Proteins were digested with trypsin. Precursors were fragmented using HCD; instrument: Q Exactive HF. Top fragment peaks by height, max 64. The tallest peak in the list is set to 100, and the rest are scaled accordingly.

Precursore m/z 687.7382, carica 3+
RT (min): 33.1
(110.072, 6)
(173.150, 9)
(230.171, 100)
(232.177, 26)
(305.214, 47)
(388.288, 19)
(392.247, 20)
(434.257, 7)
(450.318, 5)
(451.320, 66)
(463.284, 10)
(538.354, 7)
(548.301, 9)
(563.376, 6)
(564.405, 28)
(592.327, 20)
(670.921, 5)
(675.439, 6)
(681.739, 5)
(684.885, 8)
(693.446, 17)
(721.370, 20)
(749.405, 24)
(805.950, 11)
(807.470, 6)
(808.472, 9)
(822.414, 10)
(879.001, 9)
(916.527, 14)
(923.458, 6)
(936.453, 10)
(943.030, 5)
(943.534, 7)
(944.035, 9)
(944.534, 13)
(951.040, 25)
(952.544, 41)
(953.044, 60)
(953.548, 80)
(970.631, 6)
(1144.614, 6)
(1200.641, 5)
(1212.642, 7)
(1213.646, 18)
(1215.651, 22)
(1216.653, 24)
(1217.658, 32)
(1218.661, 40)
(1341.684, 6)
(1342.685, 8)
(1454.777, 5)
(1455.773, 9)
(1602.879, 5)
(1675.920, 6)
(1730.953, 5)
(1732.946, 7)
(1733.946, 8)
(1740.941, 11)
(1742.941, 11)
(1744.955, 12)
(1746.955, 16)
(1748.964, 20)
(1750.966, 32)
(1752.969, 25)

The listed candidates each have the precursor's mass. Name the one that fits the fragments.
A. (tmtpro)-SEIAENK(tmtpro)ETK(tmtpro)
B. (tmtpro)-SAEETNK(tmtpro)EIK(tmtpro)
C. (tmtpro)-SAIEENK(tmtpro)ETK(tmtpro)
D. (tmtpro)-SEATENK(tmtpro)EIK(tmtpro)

(tmtpro)-SAEETNK(tmtpro)EIK(tmtpro), option B. Matched b and y ions per candidate: 3 for A, 14 for B, 4 for C and 11 for D.

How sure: 99%
Fragment ions:
- y1, 451.320
- whole tag, 305.214
- y2, 564.405
- b8^2+, 749.405
- b1, 392.247
- b3, 592.327
- b4, 721.370
- y3, 693.446
- b9^2+, 805.950
- b6, 936.453
- b2, 463.284
- b5, 822.414
- b7^2+, 684.885
- y4^2+, 563.376
- y3-H2O, 675.439
- p-H2O^3+, 681.739
- y6^2+, 670.921